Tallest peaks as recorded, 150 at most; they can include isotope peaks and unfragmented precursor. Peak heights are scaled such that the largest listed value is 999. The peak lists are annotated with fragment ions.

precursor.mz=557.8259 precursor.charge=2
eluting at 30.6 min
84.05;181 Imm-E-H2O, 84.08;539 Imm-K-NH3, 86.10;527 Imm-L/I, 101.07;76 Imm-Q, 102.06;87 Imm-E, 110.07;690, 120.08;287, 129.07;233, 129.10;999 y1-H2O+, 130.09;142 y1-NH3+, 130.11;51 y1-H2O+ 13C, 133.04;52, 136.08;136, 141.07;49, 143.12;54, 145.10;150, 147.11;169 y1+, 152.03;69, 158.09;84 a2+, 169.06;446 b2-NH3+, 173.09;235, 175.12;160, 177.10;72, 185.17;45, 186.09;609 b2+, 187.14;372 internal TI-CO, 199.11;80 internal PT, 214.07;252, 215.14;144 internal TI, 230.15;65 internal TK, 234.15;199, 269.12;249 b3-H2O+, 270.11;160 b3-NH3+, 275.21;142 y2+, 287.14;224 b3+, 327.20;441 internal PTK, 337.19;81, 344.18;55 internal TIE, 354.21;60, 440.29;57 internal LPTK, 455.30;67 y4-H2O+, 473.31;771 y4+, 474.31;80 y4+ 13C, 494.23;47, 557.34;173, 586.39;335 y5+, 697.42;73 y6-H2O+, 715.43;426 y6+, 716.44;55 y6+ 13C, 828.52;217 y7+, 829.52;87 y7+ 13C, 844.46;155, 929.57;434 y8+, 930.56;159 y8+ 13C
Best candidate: GQTIELPTKK
How sure: very high, 99%
Competing matches: -
Modified residues: none; Theoretical neutral mass: 1113.6394 Da; Error: -1.9 ppm; Backbone bonds with an ion: 7 of 9; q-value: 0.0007; Organism: Dreissena polymorpha

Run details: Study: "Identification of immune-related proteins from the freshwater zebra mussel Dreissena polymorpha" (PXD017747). Derived from Dreissena polymorpha. Digestion was done with trypsin. Instrument of acquisition: Q Exactive HF.